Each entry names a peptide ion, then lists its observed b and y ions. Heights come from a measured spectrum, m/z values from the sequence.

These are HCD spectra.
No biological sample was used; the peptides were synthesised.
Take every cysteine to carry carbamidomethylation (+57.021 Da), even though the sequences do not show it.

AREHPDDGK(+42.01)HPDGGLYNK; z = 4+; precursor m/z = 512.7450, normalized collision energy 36
131.081 ; intensité 50 "y2++" / 147.113 ; intensité 300 "y1+"
247.627 ; intensité 100 "b4++" / 261.156 ; intensité 210 "y2+"
353.667 ; intensité 120 "b6++" / 357.188 ; intensité 180 "b3+"
411.180 ; intensité 60 "b7++" / 424.219 ; intensité 120 "y3+"
432.217 ; intensité 280 "y8++" / 466.545 ; intensité 60 "b12+++"
485.552 ; intensité 40 "b13+++" / 494.247 ; intensité 1000 "b4+"
504.559 ; intensité 370 "b14+++" / 518.911 ; intensité 60 "y14+++"
524.744 ; intensité 110 "b9++" / 593.273 ; intensité 220 "b10++"
651.346 ; intensité 220 "y6+" / 671.823 ; intensité 20 "y12++"
699.313 ; intensité 100 "b12++" / 706.327 ; intensité 120 "b6+"
727.824 ; intensité 80 "b13++" / 729.336 ; intensité 60 "y13++"
756.335 ; intensité 540 "b14++" / 766.373 ; intensité 210 "y7+"
812.877 ; intensité 210 "b15++" / 821.354 ; intensité 200 "b7+"
846.392 ; intensité 50 "y15++" / 863.426 ; intensité 240 "y8+"
878.375 ; intensité 60 "b8+" / 1000.485 ; intensité 20 "y9+"
1048.481 ; intensité 240 "b9+" / 1185.540 ; intensité 130 "b10+"

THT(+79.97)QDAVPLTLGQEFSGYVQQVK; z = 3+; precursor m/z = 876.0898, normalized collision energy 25
147.113 ; intensité 110 "y1+" / 239.114 ; intensité 30 "b2+"
246.181 ; intensité 60 "y2+" / 374.240 ; intensité 80 "y3+"
465.689 ; intensité 30 "b8++" / 502.298 ; intensité 180 "y4+"
572.755 ; intensité 80 "b10++" / 601.367 ; intensité 110 "y5+"
656.830 ; intensité 30 "y11++" / 657.808 ; intensité 60 "b12++"
685.341 ; intensité 30 "y12++" / 721.837 ; intensité 30 "b13++"
734.250 ; intensité 80 "b6+" / 741.883 ; intensité 70 "y13++"
764.430 ; intensité 60 "y6+" / 786.359 ; intensité 130 "b14++"
792.407 ; intensité 40 "y14++" / 821.452 ; intensité 270 "y7+"
833.319 ; intensité 1000 "b7+" / 859.893 ; intensité 40 "b15++"
897.475 ; intensité 380 "y16++" / 903.409 ; intensité 50 "b16++"
908.484 ; intensité 320 "y8+" / 1013.451 ; intensité 30 "b18++"
1043.456 ; intensité 90 "b9+" / 1055.552 ; intensité 290 "y9+"
1144.503 ; intensité 70 "b10+" / 1184.595 ; intensité 120 "y10+"
1240.578 ; intensité 60 "b22++" / 1257.588 ; intensité 60 "b11+"
1312.653 ; intensité 50 "y11+" / 1314.609 ; intensité 30 "b12+"
1369.675 ; intensité 130 "y12+" / 1482.759 ; intensité 30 "y13+"

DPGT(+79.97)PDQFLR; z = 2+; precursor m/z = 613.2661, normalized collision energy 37
175.119 ; intensité 410 "y1+" / 213.087 ; intensité 220 "b2+"
270.108 ; intensité 70 "b3+" / 288.203 ; intensité 70 "y2+"
388.208 ; intensité 110 "y6++" / 435.271 ; intensité 110 "y3+"
563.330 ; intensité 490 "y4+" / 678.357 ; intensité 220 "y5+"
775.410 ; intensité 1000 "y6+"

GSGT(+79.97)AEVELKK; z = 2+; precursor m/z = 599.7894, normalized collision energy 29
145.061 ; intensité 200 "b2+" / 147.113 ; intensité 670 "y1+"
275.208 ; intensité 440 "y2+" / 388.292 ; intensité 330 "y3+"
517.334 ; intensité 440 "y4+" / 527.763 ; intensité 260 "y9++"
571.279 ; intensité 220 "y10++" / 616.403 ; intensité 760 "y5+"
745.445 ; intensité 1000 "y6+" / 816.483 ; intensité 640 "y7+"
924.371 ; intensité 80 "b9+" / 1054.518 ; intensité 90 "y9+"

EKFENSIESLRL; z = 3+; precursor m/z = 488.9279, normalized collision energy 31
132.102 ; intensité 40 "y1+" / 258.145 ; intensité 10 "b2+"
288.203 ; intensité 70 "y2+" / 368.169 ; intensité 10 "b6++"
401.287 ; intensité 60 "y3+" / 405.213 ; intensité 10 "b3+"
488.319 ; intensité 450 "y4+" / 534.256 ; intensité 10 "b4+"
617.362 ; intensité 1000 "y5+" / 648.299 ; intensité 20 "b5+"
730.446 ; intensité 70 "y6+" / 735.331 ; intensité 120 "b6+"
817.478 ; intensité 20 "y7+"

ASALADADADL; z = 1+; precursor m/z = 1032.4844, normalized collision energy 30
159.076 ; intensité 193 "b2+" / 230.114 ; intensité 825 "b3+"
247.129 ; intensité 123 "y2+" / 343.198 ; intensité 1000 "b4+"
414.235 ; intensité 509 "b5+" / 504.230 ; intensité 88 "y5+"
529.262 ; intensité 772 "b6+" / 600.299 ; intensité 316 "b7+"
715.326 ; intensité 333 "b8+" / 901.390 ; intensité 140 "b10+"

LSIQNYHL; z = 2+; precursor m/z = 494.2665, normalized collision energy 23
132.102 ; intensité 60 "y1+" / 201.123 ; intensité 600 "b2+"
269.161 ; intensité 140 "y2+" / 314.207 ; intensité 20 "b3+"
337.666 ; intensité 20 "y5++" / 394.208 ; intensité 860 "y6++"
428.719 ; intensité 100 "b7++" / 432.224 ; intensité 120 "y3+"
437.725 ; intensité 160 "y7++" / 442.266 ; intensité 80 "b4+"
546.267 ; intensité 460 "y4+" / 674.326 ; intensité 860 "y5+"
787.410 ; intensité 960 "y6+" / 856.431 ; intensité 120 "b7+"
874.442 ; intensité 1000 "y7+"